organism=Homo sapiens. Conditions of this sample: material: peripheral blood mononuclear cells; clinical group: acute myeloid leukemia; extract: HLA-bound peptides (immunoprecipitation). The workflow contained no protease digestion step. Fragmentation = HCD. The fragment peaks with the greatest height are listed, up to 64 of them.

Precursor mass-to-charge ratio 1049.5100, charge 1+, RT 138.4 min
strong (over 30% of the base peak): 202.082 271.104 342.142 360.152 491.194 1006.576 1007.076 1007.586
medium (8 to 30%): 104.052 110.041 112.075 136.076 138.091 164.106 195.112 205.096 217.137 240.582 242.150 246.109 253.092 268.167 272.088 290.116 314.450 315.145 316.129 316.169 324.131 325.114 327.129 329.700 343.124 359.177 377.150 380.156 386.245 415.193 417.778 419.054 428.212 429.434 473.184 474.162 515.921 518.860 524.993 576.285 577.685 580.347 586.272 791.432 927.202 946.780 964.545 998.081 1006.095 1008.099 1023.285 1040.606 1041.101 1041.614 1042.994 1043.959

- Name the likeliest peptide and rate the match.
  NSSAMLLQW - secure, 99%

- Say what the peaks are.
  {"imm. M": 104.05, "b2+": 202.08, "y1+": 205.10, "internal-SSA": 246.11, "internal-SAM": 290.12, "y2-H2O+": 315.15, "internal-AML": 316.17, "b4-H2O+": 342.14, "b4-NH3+": 343.12, "b4+": 360.15, "internal-SSAM": 377.15, "b5-H2O+": 473.18, "b5-NH3+": 474.16, "b5+": 491.19, "b6-H2O+": 586.27}

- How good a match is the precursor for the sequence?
  The theoretical value, m/z 1049.5084, yields a relative error of +1.5 ppm.

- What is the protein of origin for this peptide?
  Actin-related protein 2/3 complex subunit 5 (ARPC5, O15511), residues 120 to 128.

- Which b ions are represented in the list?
  b2, b4 and b5.

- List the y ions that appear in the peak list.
  y1.